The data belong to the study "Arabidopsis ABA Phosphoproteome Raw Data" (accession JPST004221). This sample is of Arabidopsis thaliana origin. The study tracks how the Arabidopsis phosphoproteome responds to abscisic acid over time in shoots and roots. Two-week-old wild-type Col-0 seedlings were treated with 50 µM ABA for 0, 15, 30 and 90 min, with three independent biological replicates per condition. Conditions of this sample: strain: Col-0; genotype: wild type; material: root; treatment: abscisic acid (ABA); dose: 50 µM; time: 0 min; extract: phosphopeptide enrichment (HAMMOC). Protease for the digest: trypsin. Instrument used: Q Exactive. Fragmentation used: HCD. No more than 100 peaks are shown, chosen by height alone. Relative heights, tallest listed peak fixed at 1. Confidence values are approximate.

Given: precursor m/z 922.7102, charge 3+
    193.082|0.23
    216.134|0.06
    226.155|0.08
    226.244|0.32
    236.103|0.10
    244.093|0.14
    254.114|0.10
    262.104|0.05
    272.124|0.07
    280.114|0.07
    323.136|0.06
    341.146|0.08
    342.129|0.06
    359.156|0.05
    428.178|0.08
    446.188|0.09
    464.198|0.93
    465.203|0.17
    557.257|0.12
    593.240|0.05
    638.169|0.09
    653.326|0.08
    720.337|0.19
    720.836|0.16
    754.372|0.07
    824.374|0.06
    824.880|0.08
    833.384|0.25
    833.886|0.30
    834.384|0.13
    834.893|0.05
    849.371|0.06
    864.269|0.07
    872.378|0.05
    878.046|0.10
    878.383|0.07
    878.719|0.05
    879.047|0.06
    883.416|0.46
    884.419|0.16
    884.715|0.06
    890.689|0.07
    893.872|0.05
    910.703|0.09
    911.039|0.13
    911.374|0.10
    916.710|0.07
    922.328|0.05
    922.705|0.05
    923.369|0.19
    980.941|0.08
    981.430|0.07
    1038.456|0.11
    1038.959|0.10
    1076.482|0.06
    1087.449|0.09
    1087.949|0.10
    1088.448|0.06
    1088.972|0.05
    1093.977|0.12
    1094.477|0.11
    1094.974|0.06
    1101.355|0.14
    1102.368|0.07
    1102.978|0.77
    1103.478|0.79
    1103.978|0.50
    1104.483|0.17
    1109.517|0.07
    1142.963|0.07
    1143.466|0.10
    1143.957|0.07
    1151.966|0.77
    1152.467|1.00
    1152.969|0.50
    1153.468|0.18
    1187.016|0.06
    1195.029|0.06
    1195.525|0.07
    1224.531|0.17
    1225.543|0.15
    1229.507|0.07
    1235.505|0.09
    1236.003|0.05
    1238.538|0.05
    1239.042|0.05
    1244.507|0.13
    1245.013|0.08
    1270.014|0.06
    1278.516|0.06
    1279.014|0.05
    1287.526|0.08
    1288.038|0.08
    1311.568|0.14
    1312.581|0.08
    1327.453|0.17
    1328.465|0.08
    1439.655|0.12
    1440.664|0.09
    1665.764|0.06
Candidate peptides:
  KPNPSETEPEDSKPEPS(ph)EDEPSSSS - 99%
Chemical formula: C109H169N28O54P | Precursor error: +0.4 ppm | Share of listed intensity explained: 80% | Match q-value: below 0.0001 | From protein: Probable protein phosphatase 2C 21 (PPC4-2, O81716) | Location: 331-355 | Organism: Arabidopsis thaliana | Observed mass: 2765.109 Da
Peak annotations: 193.082 y2 | 216.134 internal SK | 226.155 b2 | 254.114 internal PSS-H2O | 262.104 y3-H2O | 272.124 internal PSS | 280.114 y3 | 342.129 internal PED | 359.156 internal PSSS | 428.178 internal NPSE | 446.188 y5-H2O | 464.198 y5 | 465.203 y5 13C | 557.257 internal PEDSK | 593.240 y6 | 638.169 internal PS(ph)EDE | 653.326 b6 | 720.337 b13^2 | 720.836 b13^2 13C | 754.372 b7 | 824.374 b15-H2O^2 | 824.880 b15-H2O^2 13C | 833.384 b15^2 | 833.886 b15^2 13C | 834.384 b15^2 13C2 | 834.893 b15^2 13C3 | 883.416 b8 | 884.419 b8 13C | 916.710 precursor-H2O^3 | 922.705 precursor^3 | 980.941 b18-H3PO4^2 | 1038.456 b19-H3PO4^2 | 1038.959 b19-H3PO4^2 13C | 1087.449 b19^2 | 1087.949 b19^2 13C | 1088.448 b19^2 13C2 | 1101.355 y10 | 1102.978 b20-H3PO4^2 | 1103.478 b20-H3PO4^2 13C | 1103.978 b20-H3PO4^2 13C2 | 1104.483 b20-H3PO4^2 13C3 | 1109.517 b10 | 1142.963 b20-H2O^2 | 1143.466 b20-H2O^2 13C | 1143.957 b20-H2O^2 13C2 | 1151.966 b20^2 | 1152.467 b20^2 13C | 1152.969 b20^2 13C2 | 1153.468 b20^2 13C3 | 1195.029 b22-H3PO4^2 | 1195.525 b22-H3PO4^2 13C | 1224.531 b11 | 1225.543 b11 13C | 1235.505 b22-NH3^2 | 1236.003 b22-NH3^2 13C | 1238.538 b23-H3PO4^2 | 1239.042 b23-H3PO4^2 13C | 1278.516 b23-H2O^2 | 1279.014 b23-H2O^2 13C | 1287.526 b23^2 | 1288.038 b23^2 13C | 1311.568 b12 | 1312.581 b12 13C | 1327.453 y12 | 1328.465 y12 13C | 1439.655 b13 | 1440.664 b13 13C | 1665.764 b15